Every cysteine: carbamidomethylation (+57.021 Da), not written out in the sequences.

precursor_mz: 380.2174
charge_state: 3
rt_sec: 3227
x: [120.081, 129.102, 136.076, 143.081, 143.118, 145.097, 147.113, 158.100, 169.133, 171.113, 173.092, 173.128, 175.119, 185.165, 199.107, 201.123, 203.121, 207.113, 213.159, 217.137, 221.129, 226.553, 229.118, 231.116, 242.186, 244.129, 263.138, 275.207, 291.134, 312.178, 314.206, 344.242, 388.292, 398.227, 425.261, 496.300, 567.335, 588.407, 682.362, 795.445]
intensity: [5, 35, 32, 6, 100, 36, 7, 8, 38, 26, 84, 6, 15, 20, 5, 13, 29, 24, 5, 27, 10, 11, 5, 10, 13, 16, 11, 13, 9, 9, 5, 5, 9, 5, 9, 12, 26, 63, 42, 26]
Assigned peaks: [(175.12, "y1"), (217.14, "a2"), (312.18, "y2"), (398.23, "y7^2"), (425.26, "y3"), (496.30, "y4"), (567.34, "y5"), (682.36, "y6"), (795.45, "y7")]
Leading candidate: IMVLDAAIHR
Posterior probability: 0.99
PTMs: none; Elemental formula: C50H87N15O13S; Monoisotopic mass: 1137.6328 Da; Mass error: -2.2 ppm; Matched intensity: 21%; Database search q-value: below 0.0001; Species: Fervidobacterium pennivorans; Termini: one end was not made by the enzyme

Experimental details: Sample: Fervidobacterium pennivorans DSM 9078. Conditions of this sample: strain: DSM 9078; genome: CP003260. Digestion enzyme: trypsin. Instrument used: Orbitrap Exploris 480.